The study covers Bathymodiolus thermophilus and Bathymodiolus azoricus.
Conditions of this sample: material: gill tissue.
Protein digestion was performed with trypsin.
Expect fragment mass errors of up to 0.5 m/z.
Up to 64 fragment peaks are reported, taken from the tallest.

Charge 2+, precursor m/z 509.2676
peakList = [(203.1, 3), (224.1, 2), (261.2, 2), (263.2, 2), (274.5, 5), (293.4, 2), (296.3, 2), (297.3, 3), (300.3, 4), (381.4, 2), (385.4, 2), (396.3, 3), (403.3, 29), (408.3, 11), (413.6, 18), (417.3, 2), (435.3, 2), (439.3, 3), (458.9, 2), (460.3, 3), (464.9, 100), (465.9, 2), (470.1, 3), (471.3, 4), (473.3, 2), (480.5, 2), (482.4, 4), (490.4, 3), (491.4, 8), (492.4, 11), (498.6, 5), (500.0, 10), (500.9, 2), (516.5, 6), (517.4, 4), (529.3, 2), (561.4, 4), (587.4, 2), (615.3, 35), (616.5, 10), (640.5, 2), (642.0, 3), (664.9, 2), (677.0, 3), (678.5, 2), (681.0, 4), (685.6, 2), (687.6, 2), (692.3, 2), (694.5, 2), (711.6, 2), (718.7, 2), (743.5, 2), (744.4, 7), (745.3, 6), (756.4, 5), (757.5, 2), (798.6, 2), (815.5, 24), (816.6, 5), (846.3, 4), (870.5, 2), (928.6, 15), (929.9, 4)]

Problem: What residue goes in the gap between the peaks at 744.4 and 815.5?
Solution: Peak-to-peak difference 71.1; matches alanine (A), residue mass 71.0.

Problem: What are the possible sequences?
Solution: MGDLVVEALA
Reliability: 99%

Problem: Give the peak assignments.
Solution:
385.4 y4-H2O+
403.3 y4+
417.3 b4+
500.0 precursor-H2O++
516.5 b5+
615.3 b6+
616.5 b6+ isotope
744.4 b7+
815.5 b8+
816.6 b8+ isotope
928.6 b9+

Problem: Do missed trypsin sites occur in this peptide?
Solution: No missed sites.